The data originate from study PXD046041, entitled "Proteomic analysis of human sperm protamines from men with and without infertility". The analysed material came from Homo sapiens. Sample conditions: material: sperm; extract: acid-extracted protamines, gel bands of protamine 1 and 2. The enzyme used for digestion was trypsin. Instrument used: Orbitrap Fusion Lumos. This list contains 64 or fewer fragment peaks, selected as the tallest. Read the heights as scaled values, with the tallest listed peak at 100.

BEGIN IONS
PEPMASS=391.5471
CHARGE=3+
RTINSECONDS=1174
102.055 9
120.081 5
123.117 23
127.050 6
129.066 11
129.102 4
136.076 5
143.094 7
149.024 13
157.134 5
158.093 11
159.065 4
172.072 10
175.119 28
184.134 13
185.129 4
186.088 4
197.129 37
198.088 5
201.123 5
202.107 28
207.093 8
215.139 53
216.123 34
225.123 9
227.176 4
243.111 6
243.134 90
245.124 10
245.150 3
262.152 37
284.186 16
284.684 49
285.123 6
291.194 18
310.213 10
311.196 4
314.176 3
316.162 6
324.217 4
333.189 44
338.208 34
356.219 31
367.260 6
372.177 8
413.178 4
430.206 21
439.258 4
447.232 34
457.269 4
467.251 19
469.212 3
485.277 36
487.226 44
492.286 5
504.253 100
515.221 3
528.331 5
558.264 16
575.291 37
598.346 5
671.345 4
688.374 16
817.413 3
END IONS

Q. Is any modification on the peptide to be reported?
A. The answer is no.

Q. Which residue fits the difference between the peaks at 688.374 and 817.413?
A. The peaks are 129.039 apart, matching glutamate (E) with residue mass 129.043.

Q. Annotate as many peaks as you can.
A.
y1 175.119
y2 262.152
y3 333.189
y4 447.232
y5 504.253
y6 575.291
y7 688.374
y8 817.413
b2 243.134
b3 356.219
b5 598.346
y1-NH3 158.093
y2-NH3 245.124
y3-NH3 316.162
y4-NH3 430.206
y5-NH3 487.226
y6-NH3 558.264
y7-NH3 671.345
b2-H2O 225.123
b3-H2O 338.208
b4-H2O 467.251
a1 102.055
a2 215.139
int AG 129.066
int LA-CO 157.134
int GN 172.072
int LA 185.129
int NA 186.088
int IL 227.176
int AGN 243.111

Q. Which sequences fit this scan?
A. {"EILELAGNASR": "almost certain, 99%"}

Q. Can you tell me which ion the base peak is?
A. The peak at m/z 504.253 is assigned to y5, which represents the last 5 residues (GNASR), charge 1+.